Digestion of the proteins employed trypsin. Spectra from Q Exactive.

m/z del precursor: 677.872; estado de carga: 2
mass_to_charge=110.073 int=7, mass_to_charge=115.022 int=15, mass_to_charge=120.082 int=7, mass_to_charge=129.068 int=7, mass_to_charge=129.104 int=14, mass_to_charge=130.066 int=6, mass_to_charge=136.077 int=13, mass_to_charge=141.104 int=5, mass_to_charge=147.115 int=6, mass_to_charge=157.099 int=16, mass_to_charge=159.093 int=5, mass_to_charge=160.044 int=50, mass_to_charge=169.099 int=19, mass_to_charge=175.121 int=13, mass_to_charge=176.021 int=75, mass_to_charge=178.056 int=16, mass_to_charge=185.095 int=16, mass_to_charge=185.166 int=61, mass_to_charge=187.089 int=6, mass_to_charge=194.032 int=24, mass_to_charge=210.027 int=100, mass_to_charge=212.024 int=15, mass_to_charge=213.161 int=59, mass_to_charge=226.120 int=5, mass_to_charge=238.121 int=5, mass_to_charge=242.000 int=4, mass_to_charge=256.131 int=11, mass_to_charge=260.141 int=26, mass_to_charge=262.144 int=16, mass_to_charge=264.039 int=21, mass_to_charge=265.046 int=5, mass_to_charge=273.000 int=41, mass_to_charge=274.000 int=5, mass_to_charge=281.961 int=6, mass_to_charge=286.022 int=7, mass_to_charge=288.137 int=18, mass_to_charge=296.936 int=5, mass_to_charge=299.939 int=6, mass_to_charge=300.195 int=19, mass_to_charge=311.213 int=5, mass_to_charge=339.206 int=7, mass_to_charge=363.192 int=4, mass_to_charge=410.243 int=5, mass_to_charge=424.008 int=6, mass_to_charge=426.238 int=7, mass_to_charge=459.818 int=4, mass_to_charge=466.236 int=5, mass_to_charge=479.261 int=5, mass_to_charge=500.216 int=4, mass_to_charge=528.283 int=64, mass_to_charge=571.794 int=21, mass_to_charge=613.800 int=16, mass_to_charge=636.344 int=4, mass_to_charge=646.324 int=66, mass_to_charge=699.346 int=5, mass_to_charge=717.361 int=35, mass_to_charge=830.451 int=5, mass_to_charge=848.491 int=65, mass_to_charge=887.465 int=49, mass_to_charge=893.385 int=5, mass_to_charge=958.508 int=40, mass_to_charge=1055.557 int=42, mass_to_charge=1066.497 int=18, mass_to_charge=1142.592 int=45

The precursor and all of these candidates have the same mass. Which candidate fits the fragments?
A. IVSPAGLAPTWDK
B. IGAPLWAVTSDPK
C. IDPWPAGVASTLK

A, sequence IVSPAGLAPTWDK. Compare the matched b and y ions: 13 for A, 2 for B and 1 for C.

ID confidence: firm
What each peak is:
AG internal: 129.07
y1-H2O: 129.10
PA-CO internal: 141.10
y1: 147.12
SP-CO internal: 157.10
immonium W: 159.09
PA internal: 169.10
SP internal: 185.10
a2: 185.17
b2: 213.16
PAG internal: 226.12
SPA-H2O internal: 238.12
SPA internal: 256.13
TW-CO internal: 260.14
y2: 262.14
TW internal: 288.14
b3: 300.20
PAGL internal: 339.21
PAGLA internal: 410.24
PTWD internal: 500.22
y10(2+): 528.28
y11(2+): 571.79
y5: 646.32
y6-H2O: 699.35
y6: 717.36
y7: 830.45
y8: 887.47
y9: 958.51
y10: 1055.56
y11: 1142.59